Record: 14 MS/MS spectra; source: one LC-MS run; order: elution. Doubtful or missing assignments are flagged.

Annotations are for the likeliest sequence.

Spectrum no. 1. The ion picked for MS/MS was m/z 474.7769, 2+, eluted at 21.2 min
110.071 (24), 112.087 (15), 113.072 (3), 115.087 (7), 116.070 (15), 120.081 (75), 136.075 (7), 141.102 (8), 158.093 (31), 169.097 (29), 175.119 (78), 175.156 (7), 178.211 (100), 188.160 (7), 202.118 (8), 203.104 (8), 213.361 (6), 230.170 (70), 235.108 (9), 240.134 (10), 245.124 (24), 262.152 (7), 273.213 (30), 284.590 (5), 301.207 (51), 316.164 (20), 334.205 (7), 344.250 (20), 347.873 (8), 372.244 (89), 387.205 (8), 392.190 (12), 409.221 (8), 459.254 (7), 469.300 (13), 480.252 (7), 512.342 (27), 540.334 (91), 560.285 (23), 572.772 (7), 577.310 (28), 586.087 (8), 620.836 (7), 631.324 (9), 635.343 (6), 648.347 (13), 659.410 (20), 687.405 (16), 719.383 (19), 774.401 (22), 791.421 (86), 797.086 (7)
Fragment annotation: y(1) 116.070, y(4) 409.221, y(5) 480.252, y(6) 577.310, y(7) 648.347, b(1) 301.207, b(2) 372.244, b(3) 469.300, b(4) 540.334, a(1) 273.213, a(2) 344.250, a(4) 512.342, internal APA 240.134, immonium H 110.071, whole tag 230.170
Potential peptides: {"(tmt)-AAPAGVHP": "95%"}
Share of listed intensity explained: 41%
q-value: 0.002

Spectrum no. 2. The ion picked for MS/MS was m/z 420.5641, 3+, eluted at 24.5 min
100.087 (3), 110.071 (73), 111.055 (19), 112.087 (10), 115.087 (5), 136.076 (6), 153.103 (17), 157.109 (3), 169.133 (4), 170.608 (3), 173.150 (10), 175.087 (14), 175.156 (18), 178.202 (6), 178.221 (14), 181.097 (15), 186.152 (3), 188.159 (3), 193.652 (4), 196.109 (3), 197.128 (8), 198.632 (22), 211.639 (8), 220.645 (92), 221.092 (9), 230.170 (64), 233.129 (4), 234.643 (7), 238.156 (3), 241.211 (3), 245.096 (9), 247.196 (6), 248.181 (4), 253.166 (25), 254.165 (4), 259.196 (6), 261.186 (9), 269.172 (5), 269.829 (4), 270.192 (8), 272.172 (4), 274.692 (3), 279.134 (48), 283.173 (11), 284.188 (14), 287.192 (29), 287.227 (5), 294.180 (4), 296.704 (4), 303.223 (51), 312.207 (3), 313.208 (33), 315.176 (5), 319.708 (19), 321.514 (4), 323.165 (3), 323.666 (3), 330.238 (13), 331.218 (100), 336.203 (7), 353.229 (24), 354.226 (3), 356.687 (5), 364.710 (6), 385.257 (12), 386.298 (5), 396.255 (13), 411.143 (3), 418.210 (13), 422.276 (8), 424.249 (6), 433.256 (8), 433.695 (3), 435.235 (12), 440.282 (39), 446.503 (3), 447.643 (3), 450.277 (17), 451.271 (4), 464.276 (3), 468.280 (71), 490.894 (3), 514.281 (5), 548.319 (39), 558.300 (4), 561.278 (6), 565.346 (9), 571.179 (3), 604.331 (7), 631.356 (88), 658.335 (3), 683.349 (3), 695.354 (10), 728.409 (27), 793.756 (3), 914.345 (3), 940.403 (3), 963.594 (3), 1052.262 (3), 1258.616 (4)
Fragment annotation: y(2) 279.134, y(3) 435.235, y(4) 548.319, y(5) 695.354, b(1) 331.218, b(2) 468.280, b(2)++ 234.643, b(3)++ 283.173, b(4)++ 356.687, y(3)-NH3 418.210, y(5)-CH4SO 631.356, y(6)-CH4SO 728.409, a(1) 303.223, a(2) 440.282, internal PM(ox)LR 514.281, immonium H 110.071, immonium R-NH3 112.087, immonium Y 136.076, whole tag 230.170
Potential peptides: {"(tmt)-THPM(ox)LRPY": "99%"}
Share of listed intensity explained: 49%
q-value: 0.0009

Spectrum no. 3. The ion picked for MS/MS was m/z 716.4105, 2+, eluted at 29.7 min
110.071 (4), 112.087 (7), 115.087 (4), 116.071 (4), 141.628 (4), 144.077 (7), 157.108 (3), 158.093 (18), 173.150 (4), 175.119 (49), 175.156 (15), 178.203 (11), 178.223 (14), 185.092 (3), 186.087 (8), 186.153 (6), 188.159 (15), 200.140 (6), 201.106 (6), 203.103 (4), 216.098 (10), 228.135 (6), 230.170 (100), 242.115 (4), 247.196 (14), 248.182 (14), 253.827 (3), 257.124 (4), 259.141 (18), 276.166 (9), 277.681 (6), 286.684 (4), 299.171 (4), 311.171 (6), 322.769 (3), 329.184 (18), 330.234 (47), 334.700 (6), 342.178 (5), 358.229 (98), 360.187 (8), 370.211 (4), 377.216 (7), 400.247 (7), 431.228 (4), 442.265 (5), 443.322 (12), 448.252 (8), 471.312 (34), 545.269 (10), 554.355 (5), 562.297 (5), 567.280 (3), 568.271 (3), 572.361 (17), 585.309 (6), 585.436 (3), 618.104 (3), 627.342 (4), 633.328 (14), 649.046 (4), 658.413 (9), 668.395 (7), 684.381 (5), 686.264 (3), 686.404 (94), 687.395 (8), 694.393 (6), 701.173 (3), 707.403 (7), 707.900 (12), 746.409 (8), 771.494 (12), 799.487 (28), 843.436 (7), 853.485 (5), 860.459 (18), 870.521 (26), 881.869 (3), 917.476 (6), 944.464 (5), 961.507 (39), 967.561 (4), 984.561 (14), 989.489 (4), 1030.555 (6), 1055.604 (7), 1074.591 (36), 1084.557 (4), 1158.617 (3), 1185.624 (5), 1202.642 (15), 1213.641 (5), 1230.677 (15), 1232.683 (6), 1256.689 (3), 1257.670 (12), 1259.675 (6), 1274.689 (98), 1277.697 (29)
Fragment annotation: y(1) 175.119, y(2) 276.166, y(3) 377.216, y(4) 448.252, y(5) 562.297, y(6) 633.328, y(7) 746.409, y(8) 860.459, y(9) 961.507, y(10) 1074.591, b(1) 358.229, b(2) 471.312, b(3) 572.361, b(4) 686.404, b(5) 799.487, b(6) 870.521, b(7) 984.561, b(8) 1055.604, y(1)-H2O 157.108, y(1)-NH3 158.093, y(2)-NH3 259.141, y(3)-NH3 360.187, y(4)-NH3 431.228, y(5)-NH3 545.269, y(8)-NH3 843.436, b(3)-H2O 554.355, b(4)-H2O 668.395, a(1) 330.234, a(2) 443.322, a(4) 658.413, a(5) 771.494, precursor-H2O++ 707.403, precursor-NH3++ 707.900, internal TT-H2O 185.092, internal AN 186.087, internal NI-CO 200.140, internal TT 203.103, internal TN 216.098, internal NI 228.135, internal ANA 257.124, internal NIA 299.171, internal ITN-H2O 311.171, internal ITN 329.184, internal IANA 370.211, internal ITNI 442.265, immonium R-NH3 112.087, whole tag 230.170
Potential peptides: {"(tmt)-QITNIANATTR": "99%"}
Share of listed intensity explained: 66%
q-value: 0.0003

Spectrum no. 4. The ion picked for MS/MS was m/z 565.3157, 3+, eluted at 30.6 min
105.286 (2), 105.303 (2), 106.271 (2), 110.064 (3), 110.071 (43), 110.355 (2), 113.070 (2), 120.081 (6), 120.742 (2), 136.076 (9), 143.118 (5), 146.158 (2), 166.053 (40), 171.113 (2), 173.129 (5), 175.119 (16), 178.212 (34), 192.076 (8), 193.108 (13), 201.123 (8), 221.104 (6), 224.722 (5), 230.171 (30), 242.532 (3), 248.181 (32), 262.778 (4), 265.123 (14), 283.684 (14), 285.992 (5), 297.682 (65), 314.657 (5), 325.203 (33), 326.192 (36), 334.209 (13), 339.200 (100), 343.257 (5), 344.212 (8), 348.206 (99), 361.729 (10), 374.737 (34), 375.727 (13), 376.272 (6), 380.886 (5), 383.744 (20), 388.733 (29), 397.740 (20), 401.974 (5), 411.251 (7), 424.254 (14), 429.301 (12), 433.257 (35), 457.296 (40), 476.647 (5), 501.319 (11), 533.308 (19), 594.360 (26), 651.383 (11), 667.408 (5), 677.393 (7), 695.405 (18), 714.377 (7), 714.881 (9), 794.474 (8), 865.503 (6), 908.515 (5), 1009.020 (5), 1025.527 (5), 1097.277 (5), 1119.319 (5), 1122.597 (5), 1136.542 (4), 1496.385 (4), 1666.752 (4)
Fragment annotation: b(2) 344.212, b(3) 457.296, b(4) 594.360, b(4)++ 297.682, b(5) 695.405, b(5)++ 348.206, b(6) 794.474, b(6)++ 397.740, b(7) 865.503, b(7)++ 433.257, b(5)-H2O 677.393, b(5)-H2O++ 339.200, b(6)-H2O++ 388.733, b(7)-H2O++ 424.254, a(3) 429.301, a(5) 667.408, internal GL-CO 143.118, internal GL 171.113, internal TV-CO 173.129, internal TV 201.123, immonium H 110.071, whole tag 230.171
Potential peptides: {"(tmt)-GGLHTVAVMNVGAPAA": "35%"}

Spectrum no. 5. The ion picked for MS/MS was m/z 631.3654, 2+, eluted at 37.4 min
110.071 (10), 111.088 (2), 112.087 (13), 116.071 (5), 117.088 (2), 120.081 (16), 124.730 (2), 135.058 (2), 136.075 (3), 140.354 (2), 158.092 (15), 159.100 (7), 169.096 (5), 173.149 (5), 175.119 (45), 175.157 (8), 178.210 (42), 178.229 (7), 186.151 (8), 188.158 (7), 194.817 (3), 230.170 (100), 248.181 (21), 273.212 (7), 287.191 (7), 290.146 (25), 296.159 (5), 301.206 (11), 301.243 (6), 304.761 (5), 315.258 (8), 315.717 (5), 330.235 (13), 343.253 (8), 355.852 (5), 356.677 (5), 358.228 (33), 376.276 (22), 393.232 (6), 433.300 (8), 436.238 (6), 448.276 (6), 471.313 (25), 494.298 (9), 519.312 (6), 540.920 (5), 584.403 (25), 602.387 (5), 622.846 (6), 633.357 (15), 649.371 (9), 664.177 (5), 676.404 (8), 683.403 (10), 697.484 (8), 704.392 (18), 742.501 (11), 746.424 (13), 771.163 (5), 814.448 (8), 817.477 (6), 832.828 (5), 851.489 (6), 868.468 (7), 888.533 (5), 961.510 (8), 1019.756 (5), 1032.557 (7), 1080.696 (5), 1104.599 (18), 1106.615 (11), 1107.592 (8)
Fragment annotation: y(1) 175.119, y(8) 814.448, y(9) 961.510, b(1) 301.206, b(2) 448.276, b(3) 519.312, b(4) 633.357, b(5) 704.392, b(6) 817.477, y(1)-NH3 158.092, a(1) 273.212, precursor-NH3++ 622.846, immonium R-NH3 112.087, immonium F 120.081, whole tag 230.170
Potential peptides: {"(tmt)-AFANALAQAR": "99%"}
Share of listed intensity explained: 35%
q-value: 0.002

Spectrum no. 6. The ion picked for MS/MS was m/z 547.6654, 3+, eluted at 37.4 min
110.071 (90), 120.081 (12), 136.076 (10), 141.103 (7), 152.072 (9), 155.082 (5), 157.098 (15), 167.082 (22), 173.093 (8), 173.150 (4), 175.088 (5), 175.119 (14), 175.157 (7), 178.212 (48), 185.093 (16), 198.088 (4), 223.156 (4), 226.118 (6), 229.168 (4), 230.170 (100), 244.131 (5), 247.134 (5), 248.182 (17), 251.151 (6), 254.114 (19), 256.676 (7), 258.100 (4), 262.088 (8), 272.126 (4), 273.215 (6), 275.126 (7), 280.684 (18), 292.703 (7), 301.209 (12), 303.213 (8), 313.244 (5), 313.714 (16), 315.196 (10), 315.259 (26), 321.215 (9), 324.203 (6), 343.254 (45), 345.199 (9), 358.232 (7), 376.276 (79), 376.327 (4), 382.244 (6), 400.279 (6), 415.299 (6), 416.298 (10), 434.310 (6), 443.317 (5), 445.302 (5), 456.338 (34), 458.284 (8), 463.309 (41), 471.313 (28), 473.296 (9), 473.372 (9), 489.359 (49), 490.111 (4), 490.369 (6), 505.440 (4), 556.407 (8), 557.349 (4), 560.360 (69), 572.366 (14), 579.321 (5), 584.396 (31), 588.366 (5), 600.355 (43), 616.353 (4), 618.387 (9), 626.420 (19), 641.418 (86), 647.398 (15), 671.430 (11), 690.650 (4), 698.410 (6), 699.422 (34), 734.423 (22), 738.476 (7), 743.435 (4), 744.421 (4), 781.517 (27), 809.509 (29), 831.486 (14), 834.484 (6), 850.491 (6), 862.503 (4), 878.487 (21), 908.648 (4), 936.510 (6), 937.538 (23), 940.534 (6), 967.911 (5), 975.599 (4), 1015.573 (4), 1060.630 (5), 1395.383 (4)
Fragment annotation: y(1) 376.276, y(2) 463.309, y(3) 560.360, y(3)++ 280.684, y(4) 647.398, y(4)++ 324.203, y(5) 734.423, y(6) 831.486, b(1) 343.254, b(2) 456.338, b(3) 584.396, b(4) 641.418, b(5) 738.476, b(6) 809.509, y(2)-H2O 445.302, y(4)-H2O++ 315.196, a(1) 315.259, a(3) 556.407, a(6) 781.517, internal GPA 226.118, internal PSS-H2O 254.114, internal PSS 272.126, whole tag 230.170
Potential peptides: {"(tmt)-LLQGPAPSSPSK(tmt) via the M+1 peak": "99%"}
Share of listed intensity explained: 45%
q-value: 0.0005

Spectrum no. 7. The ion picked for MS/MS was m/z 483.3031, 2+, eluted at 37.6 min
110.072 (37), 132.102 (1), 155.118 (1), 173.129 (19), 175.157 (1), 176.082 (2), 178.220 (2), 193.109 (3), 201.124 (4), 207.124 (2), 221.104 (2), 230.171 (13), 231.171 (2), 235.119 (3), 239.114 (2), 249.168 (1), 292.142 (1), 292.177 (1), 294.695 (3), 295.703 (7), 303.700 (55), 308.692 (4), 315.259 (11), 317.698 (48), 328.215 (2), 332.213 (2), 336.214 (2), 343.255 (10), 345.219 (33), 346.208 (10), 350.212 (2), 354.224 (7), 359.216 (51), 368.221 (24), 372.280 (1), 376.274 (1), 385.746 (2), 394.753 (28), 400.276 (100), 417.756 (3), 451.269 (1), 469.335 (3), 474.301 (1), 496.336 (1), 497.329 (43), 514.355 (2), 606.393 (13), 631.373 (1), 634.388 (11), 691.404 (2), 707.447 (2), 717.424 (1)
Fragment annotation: y(1) 132.102, y(2) 231.171, b(1) 343.255, b(2) 400.276, b(3) 497.329, b(4) 634.388, b(4)++ 317.698, b(5)++ 368.221, b(6)++ 417.756, y(4)-H2O 451.269, b(4)-H2O++ 308.692, b(5)-H2O 717.424, b(5)-H2O++ 359.216, a(1) 315.259, a(2) 372.280, a(3) 469.335, a(4) 606.393, precursor-H2O++ 474.301, internal TV-CO 173.129, internal TV 201.124, internal PH-CO 207.124, internal HT-H2O 221.104, internal PH 235.119, internal HT 239.114, internal GPH 292.142, immonium H 110.072, whole tag 230.171
Potential peptides: {"(tmt)-LGPHTVL": "95%"}
Share of listed intensity explained: 71%
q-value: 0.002

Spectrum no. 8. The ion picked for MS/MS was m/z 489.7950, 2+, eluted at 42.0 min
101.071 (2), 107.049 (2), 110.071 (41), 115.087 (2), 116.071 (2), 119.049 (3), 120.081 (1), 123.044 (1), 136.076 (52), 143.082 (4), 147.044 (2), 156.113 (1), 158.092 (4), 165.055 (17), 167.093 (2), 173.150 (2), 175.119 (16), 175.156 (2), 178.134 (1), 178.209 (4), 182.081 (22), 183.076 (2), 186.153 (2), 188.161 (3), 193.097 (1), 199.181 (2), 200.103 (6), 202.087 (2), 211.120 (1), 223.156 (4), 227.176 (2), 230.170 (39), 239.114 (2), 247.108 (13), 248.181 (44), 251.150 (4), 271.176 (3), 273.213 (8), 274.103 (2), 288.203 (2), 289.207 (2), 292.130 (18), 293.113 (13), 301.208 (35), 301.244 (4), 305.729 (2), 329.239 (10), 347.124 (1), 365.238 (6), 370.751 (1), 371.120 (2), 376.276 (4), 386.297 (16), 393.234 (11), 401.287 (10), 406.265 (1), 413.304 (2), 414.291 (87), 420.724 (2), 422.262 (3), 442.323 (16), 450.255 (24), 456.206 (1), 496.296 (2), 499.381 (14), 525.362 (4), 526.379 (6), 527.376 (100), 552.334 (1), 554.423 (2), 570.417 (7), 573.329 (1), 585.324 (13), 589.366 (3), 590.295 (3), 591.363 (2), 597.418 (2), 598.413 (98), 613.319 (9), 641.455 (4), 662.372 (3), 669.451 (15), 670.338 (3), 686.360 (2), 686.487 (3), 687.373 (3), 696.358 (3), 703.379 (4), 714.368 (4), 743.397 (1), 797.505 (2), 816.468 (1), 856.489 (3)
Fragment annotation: y(1) 182.081, b(1) 301.208, b(2) 414.291, b(3) 527.376, b(4) 598.413, b(5) 669.451, b(6) 797.505, y(2)-H2O 292.130, y(2)-NH3 293.113, a(1) 273.213, a(2) 386.297, a(3) 499.381, a(4) 570.417, a(5) 641.455, internal AA-CO 115.087, internal AA 143.082, internal LI-CO 199.181, internal AQ 200.103, internal LI 227.176, immonium Q 101.071, immonium Y 136.076, whole tag 230.170
Potential peptides: {"(tmt)-ALIAAQY": "95%"}
Share of listed intensity explained: 60%
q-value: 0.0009

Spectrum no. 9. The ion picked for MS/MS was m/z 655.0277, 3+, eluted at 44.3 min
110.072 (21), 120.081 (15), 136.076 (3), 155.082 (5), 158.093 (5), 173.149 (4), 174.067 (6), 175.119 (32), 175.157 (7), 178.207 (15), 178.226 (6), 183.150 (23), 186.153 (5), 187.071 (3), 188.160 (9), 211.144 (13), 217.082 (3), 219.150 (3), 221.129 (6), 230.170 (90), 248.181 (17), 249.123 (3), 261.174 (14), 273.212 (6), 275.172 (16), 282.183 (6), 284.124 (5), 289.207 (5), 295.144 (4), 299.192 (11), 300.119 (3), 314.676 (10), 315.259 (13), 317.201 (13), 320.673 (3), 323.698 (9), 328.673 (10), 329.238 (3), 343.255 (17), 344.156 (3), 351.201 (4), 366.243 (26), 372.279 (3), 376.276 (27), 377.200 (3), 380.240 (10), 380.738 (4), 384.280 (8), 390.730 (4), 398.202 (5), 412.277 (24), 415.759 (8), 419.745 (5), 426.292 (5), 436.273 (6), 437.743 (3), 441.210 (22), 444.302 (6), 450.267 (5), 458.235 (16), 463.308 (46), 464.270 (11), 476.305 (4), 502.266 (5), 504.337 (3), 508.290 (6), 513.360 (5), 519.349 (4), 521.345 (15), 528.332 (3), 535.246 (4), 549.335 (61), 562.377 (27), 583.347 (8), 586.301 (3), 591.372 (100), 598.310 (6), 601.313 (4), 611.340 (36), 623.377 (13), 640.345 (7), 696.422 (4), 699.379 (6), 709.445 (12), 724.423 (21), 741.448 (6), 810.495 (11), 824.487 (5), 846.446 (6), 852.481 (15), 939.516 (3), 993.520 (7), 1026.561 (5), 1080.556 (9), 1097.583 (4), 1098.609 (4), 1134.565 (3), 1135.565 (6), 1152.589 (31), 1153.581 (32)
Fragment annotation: y(1) 376.276, y(2) 463.308, y(3) 562.377, y(4) 709.445, y(5) 810.495, y(7) 1026.561, b(3) 640.345, b(3)++ 320.673, b(4)++ 377.200, b(8) 1153.581, b(8)-H2O 1135.565, immonium H 110.072, immonium F 120.081, whole tag 230.170
Potential peptides: {"(tmt)-C(cam)LHP(ox)LASETFVSK(tmt)": "65%"}

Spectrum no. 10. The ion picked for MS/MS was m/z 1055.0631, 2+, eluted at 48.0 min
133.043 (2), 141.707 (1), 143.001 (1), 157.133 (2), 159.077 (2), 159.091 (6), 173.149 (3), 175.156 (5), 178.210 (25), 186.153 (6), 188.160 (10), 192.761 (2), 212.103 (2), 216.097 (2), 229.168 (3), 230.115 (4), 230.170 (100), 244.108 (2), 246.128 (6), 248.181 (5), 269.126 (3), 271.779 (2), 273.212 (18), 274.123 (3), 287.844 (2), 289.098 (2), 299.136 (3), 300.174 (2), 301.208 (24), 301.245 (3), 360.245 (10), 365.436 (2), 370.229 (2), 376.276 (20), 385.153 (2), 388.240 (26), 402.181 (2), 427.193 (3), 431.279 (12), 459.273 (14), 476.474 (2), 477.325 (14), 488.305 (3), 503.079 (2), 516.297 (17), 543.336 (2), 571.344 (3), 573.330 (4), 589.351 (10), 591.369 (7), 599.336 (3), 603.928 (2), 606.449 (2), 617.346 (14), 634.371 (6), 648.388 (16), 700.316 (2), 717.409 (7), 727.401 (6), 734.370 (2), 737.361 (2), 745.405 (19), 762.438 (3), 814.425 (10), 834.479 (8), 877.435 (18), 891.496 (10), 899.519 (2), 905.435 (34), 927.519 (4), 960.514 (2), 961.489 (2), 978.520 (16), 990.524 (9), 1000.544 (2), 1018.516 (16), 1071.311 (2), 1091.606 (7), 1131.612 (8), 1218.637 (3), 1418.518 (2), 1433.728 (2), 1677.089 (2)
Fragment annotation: y(1) 376.276, y(2) 477.325, y(3) 591.369, y(4) 648.388, y(6) 891.496, y(7) 978.520, y(8) 1091.606, b(1) 301.208, b(2) 388.240, b(3) 459.273, b(4) 516.297, b(5) 617.346, b(6) 745.405, b(7) 905.435, b(8) 1018.516, b(9) 1131.612, b(10) 1218.637, y(7)-H2O 960.514, y(7)-NH3 961.489, b(2)-H2O 370.229, b(5)-H2O 599.336, b(6)-H2O 727.401, a(1) 273.212, a(2) 360.245, a(3) 431.279, a(4) 488.305, a(5) 589.351, a(6) 717.409, a(7) 877.435, a(8) 990.524, internal SA 159.077, internal TQ-H2O 212.103, internal NT 216.097, internal TQ 230.115, internal GW 244.108, internal C(cam)L-CO 246.128, internal C(cam)L 274.123, internal QC(cam) 289.098, internal QC(cam)L 402.181, immonium C(cam) 133.043, immonium W 159.091, whole tag 230.170
Potential peptides: {"(tmt)-ASAGTQC(cam)LISGWGNTK(tmt)": "99%"}
Share of listed intensity explained: 77%
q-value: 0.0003

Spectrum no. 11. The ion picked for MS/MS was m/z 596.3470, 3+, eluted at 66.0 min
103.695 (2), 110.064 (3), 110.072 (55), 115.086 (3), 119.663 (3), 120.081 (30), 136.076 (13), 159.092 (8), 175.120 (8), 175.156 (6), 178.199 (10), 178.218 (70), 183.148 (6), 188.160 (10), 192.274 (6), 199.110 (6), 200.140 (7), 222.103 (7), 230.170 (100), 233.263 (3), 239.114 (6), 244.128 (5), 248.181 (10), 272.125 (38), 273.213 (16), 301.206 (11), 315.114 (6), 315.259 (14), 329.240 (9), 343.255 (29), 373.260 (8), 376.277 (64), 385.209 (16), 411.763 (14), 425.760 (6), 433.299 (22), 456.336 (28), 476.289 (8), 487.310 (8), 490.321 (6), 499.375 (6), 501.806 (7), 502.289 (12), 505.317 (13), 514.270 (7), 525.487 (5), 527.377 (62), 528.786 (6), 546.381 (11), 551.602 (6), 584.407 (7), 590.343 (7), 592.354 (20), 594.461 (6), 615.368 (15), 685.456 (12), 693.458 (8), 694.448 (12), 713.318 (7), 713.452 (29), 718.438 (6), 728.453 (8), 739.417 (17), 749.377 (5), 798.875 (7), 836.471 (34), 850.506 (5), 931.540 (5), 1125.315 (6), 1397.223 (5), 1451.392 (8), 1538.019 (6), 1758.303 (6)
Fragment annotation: y(1) 376.277, y(2) 505.317, y(3) 592.354, y(4) 739.417, y(5) 836.471, b(1) 343.255, b(2) 456.336, b(3) 527.377, b(4) 713.452, b(5) 850.506, b(5)++ 425.760, b(6)++ 476.289, y(2)-H2O 487.310, y(7)-H2O++ 528.786, a(1) 315.259, a(3) 499.375, a(4) 685.456, precursor-H2O+++ 590.343, internal HT 239.114, immonium H 110.072, immonium F 120.081, immonium W 159.092, whole tag 230.170
Potential peptides: {"(tmt)-LLAWHTPFSEK(tmt)": "99%"}
Share of listed intensity explained: 54%
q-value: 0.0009

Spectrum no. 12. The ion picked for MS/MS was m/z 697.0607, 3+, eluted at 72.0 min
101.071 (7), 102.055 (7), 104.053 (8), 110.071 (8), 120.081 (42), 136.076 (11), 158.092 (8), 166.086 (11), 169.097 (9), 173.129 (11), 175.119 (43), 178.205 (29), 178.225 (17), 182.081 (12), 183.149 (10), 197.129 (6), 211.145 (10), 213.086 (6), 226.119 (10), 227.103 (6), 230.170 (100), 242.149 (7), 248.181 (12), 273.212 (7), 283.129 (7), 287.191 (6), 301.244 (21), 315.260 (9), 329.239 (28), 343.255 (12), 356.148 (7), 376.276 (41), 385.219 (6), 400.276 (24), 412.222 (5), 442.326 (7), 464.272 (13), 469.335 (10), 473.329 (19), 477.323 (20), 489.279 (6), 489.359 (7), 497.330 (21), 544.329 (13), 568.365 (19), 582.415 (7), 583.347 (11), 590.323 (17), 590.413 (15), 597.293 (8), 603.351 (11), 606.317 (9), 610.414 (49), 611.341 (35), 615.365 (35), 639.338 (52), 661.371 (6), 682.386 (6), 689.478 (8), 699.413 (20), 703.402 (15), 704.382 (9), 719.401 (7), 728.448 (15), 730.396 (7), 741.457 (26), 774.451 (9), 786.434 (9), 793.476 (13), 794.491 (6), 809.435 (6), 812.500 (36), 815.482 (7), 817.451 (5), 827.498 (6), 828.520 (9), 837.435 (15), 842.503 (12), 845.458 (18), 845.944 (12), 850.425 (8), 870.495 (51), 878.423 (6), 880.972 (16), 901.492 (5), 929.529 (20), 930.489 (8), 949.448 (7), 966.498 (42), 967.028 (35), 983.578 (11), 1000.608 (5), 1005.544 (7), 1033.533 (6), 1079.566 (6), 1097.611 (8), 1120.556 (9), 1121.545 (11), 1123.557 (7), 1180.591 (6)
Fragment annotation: y(1) 175.119, y(4) 489.279, y(6) 699.413, y(7) 812.500, y(16)++ 845.458, y(17)++ 880.972, b(1) 329.239, b(2) 400.276, b(3) 497.330, b(4) 568.365, b(7) 793.476, y(1)-NH3 158.092, y(3)-NH3 385.219, y(6)-NH3 682.386, y(7)-H2O 794.491, y(9)-NH3 1033.533, y(10)-NH3 1180.591, a(1) 301.244, a(3) 469.335, internal PAG 226.119, internal PISN 412.222, immonium F 120.081, whole tag 230.170
Potential peptides: {"(tmt)-VAPAPAGVFTDIPISNIR plus a sodium ion in place of a proton (+21.982 Da), site not determined": "90%"}

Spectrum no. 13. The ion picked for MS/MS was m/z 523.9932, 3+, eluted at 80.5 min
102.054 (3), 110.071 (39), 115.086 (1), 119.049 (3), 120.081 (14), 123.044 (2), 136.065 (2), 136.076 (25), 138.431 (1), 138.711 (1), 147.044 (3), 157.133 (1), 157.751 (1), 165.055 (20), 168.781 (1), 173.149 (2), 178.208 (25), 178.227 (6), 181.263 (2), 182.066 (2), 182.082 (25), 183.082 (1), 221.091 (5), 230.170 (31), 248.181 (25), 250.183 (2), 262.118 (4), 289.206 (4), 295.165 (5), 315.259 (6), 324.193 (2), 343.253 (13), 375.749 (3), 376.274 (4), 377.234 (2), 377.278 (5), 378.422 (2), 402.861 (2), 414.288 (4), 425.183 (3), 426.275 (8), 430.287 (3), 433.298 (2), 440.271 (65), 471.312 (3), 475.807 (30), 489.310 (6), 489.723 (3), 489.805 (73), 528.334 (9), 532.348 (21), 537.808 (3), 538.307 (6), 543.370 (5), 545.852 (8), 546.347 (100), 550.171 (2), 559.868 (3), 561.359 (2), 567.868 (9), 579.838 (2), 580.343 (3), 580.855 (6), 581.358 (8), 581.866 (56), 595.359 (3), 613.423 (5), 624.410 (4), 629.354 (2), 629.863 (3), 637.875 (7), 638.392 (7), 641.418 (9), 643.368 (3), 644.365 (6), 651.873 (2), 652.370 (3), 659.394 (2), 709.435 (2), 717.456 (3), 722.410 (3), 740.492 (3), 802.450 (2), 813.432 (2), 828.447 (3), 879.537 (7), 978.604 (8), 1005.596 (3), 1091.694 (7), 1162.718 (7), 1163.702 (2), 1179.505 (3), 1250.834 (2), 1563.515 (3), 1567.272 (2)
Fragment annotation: y(1) 182.082, y(2) 295.165, b(2)++ 375.749, b(3) 879.537, b(3)++ 440.271, b(4) 978.604, b(4)++ 489.805, b(5) 1091.694, b(5)++ 546.347, b(6) 1162.718, b(6)++ 581.866, immonium E 102.054, immonium Y 136.076, whole tag 230.170
Potential peptides: {"(tmt)-K(tmt)YEVLALLY": "99%"}
Share of listed intensity explained: 48%
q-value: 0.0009

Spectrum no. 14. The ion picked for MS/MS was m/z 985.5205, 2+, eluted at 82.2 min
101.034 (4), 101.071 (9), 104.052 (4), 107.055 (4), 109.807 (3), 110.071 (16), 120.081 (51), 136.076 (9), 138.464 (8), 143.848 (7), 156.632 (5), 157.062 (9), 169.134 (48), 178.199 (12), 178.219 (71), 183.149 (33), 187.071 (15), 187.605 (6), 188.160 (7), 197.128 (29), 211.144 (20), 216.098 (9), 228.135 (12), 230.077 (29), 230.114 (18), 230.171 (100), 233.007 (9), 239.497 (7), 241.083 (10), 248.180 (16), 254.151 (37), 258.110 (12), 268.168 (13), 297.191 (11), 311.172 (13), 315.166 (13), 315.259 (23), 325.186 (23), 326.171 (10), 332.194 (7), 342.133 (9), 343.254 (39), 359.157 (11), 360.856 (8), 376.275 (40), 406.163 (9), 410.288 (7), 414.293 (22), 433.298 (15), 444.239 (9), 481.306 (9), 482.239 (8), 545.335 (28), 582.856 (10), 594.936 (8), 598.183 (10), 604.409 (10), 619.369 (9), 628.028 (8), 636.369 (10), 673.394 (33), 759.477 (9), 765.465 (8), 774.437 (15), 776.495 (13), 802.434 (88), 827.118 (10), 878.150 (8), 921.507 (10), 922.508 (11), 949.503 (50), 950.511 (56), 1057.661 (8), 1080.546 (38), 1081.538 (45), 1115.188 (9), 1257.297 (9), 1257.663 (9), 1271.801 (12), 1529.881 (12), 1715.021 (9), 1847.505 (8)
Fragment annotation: b(1) 343.254, b(2) 414.293, b(3) 545.335, b(4) 673.394, b(5) 802.434, b(6) 949.503, b(7) 1080.546, a(1) 315.259, a(5) 774.437, a(6) 921.507, internal GAS 216.098, internal VGA 228.135, internal PVG 254.151, internal VGAS 315.166, internal PVGA 325.186, immonium Q 101.071, immonium M 104.052, immonium F 120.081, whole tag 230.171, a(6) iso1 922.508, b(6) iso1 950.511
Potential peptides: {"(tmt)-LAMQEFMILPVGASSF": "65%"}

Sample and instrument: Organism: Mus musculus. The sample: run type: fraction series; material: soleus muscle. Protease for the digest: trypsin. Precursors were fragmented using HCD; instrument: LTQ Orbitrap Elite.